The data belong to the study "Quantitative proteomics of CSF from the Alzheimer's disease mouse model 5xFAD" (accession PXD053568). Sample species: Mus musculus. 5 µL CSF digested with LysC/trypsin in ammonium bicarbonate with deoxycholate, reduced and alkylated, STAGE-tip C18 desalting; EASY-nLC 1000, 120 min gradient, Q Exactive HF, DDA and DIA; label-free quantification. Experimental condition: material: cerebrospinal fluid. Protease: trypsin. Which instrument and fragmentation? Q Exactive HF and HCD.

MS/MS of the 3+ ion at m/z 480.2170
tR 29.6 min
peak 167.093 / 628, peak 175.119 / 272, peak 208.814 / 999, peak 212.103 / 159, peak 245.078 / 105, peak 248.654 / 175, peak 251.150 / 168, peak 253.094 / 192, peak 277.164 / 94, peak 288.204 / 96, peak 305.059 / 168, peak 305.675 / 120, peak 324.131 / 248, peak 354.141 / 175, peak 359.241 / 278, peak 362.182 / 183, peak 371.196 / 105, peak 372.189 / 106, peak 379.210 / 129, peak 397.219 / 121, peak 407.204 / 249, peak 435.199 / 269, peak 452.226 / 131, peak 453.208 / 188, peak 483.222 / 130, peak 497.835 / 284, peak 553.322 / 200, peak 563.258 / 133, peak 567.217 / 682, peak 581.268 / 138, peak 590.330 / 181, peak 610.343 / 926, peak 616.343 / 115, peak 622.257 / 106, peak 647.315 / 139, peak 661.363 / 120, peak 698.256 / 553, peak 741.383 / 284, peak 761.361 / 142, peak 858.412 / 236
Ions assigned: 167.093 = a1+, 175.119 = y1+, 248.654 = y4++, 277.164 = y5++, 288.204 = y2+, 305.675 = y6++, 324.131 = b2+, 359.241 = y3+, 371.196 = y7++, 379.210 = internal GHAI, 553.322 = y5+, 567.217 = b5+, 610.343 = y6+, 698.256 = b6+, 741.383 = y7+
Interpretation: [Carbamidomethyl]-HEAGDMMGGHAIR (toss-up); else H[Carbamidomethyl]EAGDMMGGHAIR (long shot); else HE[Carbamidomethyl]AGDMMGGHAIR (long shot)
Observed mass: 1437.629 Da